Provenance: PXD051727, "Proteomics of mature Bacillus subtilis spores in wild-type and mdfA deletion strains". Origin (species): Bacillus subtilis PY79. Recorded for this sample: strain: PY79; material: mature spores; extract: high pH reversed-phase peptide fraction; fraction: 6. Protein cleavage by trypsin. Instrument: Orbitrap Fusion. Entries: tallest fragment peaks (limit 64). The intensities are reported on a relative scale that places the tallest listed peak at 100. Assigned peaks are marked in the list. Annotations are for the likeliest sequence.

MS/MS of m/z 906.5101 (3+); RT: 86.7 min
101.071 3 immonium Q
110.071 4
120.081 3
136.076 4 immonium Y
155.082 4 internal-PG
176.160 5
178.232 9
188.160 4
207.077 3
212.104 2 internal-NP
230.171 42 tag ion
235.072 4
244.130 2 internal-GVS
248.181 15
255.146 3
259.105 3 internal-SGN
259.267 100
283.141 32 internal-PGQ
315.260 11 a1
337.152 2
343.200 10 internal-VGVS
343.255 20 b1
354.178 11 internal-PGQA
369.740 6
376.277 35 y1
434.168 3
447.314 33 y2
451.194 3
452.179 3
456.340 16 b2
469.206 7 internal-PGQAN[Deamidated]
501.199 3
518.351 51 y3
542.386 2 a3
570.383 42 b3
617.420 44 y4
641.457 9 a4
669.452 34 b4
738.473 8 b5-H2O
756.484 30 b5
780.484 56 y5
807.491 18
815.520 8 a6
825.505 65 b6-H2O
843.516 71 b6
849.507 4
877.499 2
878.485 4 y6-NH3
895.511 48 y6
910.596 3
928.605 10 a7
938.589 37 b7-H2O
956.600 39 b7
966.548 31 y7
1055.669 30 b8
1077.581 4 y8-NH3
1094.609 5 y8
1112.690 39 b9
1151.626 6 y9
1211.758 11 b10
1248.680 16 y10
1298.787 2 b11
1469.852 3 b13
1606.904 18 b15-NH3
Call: [TMT6plex]-IINVSSIVGVSGNPGQAN[Deamidated]YVAAK[TMT6plex] (near certain, 99%)
Modifications: a TMT 6/10/11-plex tag on the N-terminus, deamidation on N18 and a TMT 6/10/11-plex tag on K23
Precursor error: -3.0 ppm
Backbone bonds with an ion: 21 of 22
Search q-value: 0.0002
Taxon: Bacillus subtilis
Measured neutral mass: 2716.508 Da
Order not shown by the fragments: G12-N13